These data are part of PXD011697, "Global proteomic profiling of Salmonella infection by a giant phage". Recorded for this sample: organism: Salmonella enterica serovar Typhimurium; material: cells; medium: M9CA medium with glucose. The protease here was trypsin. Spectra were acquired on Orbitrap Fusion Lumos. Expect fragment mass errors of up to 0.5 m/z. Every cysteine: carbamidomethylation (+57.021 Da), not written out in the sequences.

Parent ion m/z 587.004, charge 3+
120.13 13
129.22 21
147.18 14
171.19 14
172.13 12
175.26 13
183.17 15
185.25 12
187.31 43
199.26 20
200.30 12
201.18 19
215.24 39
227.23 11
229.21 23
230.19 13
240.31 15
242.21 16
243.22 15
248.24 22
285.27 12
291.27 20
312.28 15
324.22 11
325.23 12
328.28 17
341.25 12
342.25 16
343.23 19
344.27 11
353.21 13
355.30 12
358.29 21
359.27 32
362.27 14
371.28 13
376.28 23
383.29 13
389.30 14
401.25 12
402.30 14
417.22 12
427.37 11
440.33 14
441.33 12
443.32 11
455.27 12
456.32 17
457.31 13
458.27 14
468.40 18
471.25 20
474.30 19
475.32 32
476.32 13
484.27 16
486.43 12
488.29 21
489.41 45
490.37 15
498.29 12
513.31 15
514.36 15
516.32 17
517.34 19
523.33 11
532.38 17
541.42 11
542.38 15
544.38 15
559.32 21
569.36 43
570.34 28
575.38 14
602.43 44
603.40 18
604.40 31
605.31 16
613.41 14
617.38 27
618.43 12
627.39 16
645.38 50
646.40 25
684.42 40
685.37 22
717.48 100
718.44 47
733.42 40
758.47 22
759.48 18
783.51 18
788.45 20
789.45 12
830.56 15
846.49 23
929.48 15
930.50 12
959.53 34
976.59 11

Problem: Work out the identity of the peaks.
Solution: y6 at 717.48 | b6 at 645.38 | y6 13C at 718.44 | y4 at 489.41 | y5 at 602.43 | y6(2+) or y3-NH3 at 359.27 | b4 at 475.32 | b6 13C at 646.40 | y3 at 376.28 | y2 at 248.24 | b7 at 758.47 | y3-H2O at 358.29 | b2 at 199.26 | y5 13C at 603.40 | b5 at 532.38 | y7 at 830.56 | b3 at 312.28 | y4 13C at 490.37 | b9 at 929.48 | a2 at 171.19 | y1 at 147.18 | b4 13C at 476.32

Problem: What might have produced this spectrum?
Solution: TPLYGIIGNLDLLQTK, 99%

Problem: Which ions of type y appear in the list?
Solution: y1, y2, y3, y4, y5, y6 and y7.

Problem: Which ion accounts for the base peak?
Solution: You are looking at y6 at m/z 717.48, which corresponds to the last 6 residues (DLLQTK), charge 1+.

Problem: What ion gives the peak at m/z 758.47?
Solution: m/z 758.47 = b7; the first 7 residues (TPLYGII), charge 1+.

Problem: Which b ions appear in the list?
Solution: b2, b3, b4, b5, b6, b7 and b9.